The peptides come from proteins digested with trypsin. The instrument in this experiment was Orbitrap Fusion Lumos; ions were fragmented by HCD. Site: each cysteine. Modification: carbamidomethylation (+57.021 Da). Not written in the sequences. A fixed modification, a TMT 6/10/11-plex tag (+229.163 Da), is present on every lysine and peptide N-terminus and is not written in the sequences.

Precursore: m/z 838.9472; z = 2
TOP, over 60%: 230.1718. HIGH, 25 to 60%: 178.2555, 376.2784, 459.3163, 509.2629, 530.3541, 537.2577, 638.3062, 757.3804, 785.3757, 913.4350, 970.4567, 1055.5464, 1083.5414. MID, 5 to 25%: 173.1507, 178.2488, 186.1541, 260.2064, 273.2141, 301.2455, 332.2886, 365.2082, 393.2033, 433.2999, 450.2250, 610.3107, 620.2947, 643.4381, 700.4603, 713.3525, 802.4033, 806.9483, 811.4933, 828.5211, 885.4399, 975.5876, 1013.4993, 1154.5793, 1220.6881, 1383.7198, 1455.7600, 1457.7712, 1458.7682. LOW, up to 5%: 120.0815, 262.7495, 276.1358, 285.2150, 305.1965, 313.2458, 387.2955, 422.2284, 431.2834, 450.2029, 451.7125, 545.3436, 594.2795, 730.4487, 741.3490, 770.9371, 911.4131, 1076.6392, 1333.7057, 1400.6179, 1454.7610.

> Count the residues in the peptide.
Residue count: 11.

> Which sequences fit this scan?
M[+31.9898]GSTFQGLAM[+15.9949]K
Assignment confidence: 0.90

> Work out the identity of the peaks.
[(120.0815, "Imm-F"), (230.1718, "intact tag"), (365.2082, "a1"), (376.2784, "y1"), (393.2033, "b1"), (422.2284, "a2"), (450.2250, "b2"), (459.3163, "y2-64"), (509.2629, "a3"), (530.3541, "y3-64"), (537.2577, "b3"), (610.3107, "a4"), (620.2947, "b4-18"), (638.3062, "b4"), (643.4381, "y4-64"), (700.4603, "y5-64"), (757.3804, "a5"), (785.3757, "b5"), (806.9483, "precursor-64^2"), (828.5211, "y6-64"), (885.4399, "a6"), (913.4350, "b6"), (970.4567, "b7"), (975.5876, "y7-64"), (1055.5464, "a8"), (1076.6392, "y8-64"), (1083.5414, "b8"), (1154.5793, "b9"), (1220.6881, "y10-64")]